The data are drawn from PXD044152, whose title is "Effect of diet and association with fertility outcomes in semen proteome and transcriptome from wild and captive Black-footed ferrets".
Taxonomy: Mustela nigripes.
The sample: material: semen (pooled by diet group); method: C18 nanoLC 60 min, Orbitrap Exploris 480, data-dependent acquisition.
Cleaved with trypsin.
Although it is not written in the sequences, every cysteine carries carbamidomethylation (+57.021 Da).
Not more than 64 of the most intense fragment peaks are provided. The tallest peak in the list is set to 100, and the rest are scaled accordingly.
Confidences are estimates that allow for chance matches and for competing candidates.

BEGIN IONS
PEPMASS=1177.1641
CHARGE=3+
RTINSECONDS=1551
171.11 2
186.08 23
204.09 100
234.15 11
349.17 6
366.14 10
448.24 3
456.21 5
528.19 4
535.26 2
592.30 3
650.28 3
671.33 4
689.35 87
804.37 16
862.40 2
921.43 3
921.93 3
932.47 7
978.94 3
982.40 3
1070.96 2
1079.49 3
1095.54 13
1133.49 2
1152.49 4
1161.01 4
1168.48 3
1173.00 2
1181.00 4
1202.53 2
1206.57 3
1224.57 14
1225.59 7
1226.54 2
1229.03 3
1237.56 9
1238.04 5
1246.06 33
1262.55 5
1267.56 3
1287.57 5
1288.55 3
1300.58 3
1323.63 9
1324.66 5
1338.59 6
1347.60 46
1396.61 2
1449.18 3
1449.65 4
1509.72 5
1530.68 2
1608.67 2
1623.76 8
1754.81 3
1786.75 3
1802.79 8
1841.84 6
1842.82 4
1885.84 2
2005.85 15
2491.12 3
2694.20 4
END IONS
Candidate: VAYSNDSMNWVEYKDPGSVDSK plus an N-glycan near 1038 Da; its composition is open (prob. 0.90)
Annotated peaks: 171.11 = b2, 186.08 = oxonium HexNAc-H2O, 204.09 = oxonium HexNAc, 234.15 = y2, 349.17 = y3, 366.14 = oxonium HexHexNAc, 448.24 = y4, 456.21 = internal PGSVD, 528.19 = oxonium Hex2HexNAc, 535.26 = b5, 592.30 = y6, 650.28 = b6, 671.33 = y7-H2O, 689.35 = y7, 804.37 = y8, 921.43 = y16^2, 921.93 = y16^2 iso1, 932.47 = y9, 978.94 = b17^2, 982.40 = b9, 1070.96 = y19-NH3^2, 1079.49 = y19^2, 1095.54 = y10, 1152.49 = y20-NH3^2, 1161.01 = y20^2, 1168.48 = b10, 1173.00 = b21^2, 1206.57 = y11-H2O, 1224.57 = y11, 1246.06 = Y0^2, 1267.56 = b11, 1323.63 = y12, 1347.60 = Y1^2, 1396.61 = b12, 1509.72 = y13, 1623.76 = y14, 1754.81 = y15, 1802.79 = b15, 1841.84 = y16, 2491.12 = Y0, 2694.20 = Y1